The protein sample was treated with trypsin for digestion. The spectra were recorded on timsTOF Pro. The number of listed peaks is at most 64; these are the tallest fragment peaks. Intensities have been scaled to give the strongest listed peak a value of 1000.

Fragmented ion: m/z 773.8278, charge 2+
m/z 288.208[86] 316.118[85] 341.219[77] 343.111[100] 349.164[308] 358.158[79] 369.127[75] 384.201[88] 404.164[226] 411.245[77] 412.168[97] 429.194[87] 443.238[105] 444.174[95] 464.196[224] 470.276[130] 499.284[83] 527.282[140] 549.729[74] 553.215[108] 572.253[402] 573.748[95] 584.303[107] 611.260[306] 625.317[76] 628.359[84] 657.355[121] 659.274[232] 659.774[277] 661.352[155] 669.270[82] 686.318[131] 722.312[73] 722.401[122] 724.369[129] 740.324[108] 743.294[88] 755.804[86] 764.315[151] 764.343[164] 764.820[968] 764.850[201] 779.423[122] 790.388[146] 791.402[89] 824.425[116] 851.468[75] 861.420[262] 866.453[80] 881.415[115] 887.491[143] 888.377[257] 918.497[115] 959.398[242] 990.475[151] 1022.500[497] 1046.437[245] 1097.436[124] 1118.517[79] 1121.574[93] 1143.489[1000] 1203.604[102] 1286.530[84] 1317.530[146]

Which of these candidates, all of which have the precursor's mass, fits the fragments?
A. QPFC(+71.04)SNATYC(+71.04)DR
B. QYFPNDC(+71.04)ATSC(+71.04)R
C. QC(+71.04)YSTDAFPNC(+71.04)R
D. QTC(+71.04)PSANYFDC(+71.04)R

D
Matched fragment ions of the b and y series: 1 for A, 1 for B, 2 for C and 11 for D.

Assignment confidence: 0.99
Explained peaks: y2+ = 349.164; b3+ = 404.164; y3+ = 464.196; y9++ = 572.253; y4+ = 611.260; b6+ = 659.274; prec-H2O++ = 764.820; y6+ = 888.377; y7+ = 959.398; y8+ = 1046.437; y9+ = 1143.489; y10+ = 1317.530